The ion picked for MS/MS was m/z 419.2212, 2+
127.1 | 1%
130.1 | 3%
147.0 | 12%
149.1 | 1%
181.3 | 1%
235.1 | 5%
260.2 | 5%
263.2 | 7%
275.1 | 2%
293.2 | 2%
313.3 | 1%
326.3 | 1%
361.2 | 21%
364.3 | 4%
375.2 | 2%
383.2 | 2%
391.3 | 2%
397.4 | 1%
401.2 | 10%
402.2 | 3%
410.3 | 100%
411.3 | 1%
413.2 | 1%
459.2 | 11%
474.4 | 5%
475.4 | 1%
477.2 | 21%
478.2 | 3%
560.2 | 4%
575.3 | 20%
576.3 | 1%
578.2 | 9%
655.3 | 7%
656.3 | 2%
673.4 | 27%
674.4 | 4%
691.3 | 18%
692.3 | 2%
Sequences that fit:
* DFTITIQ	0.99
Modified residues: none
Molecular formula: C38H60N8O13
Calculated mass: 836.4280 Da
Precursor mass error: -0.2 ppm
Matched intensity: 86%
Cleavages seen: 5 of 6
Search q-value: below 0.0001
Source protein: Neutral alpha-glucosidase AB (CGI_10028648, K1RB91)
Position in protein: 928-934
Neutral mass: 836.428 Da
Order taken from the database: D1-F2
Annotation: y1 (147.0), y2 (260.2), y3 (361.2), y4 (474.4), y5 (575.3), b2 (263.2), b3 (364.3), b4 (477.2), b5 (578.2), b6 (691.3), y1-NH3 (130.1), b4-H2O (459.2), b5-H2O (560.2), b6-H2O (673.4), a2 (235.1), precursor-H2O++ (410.3), y4 isotope (475.4), b4 isotope (478.2), y5 isotope (576.3), b6 isotope (692.3)

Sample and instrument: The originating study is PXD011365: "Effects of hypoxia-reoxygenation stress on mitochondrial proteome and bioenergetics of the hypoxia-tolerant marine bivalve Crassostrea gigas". This one is from Magallana gigas. Conditions of this sample: material: gill mitochondria; extract: phosphoprotein-enriched mitochondrial proteins. Digest: trypsin. The fragment scans are low resolution (about ±0.5 m/z).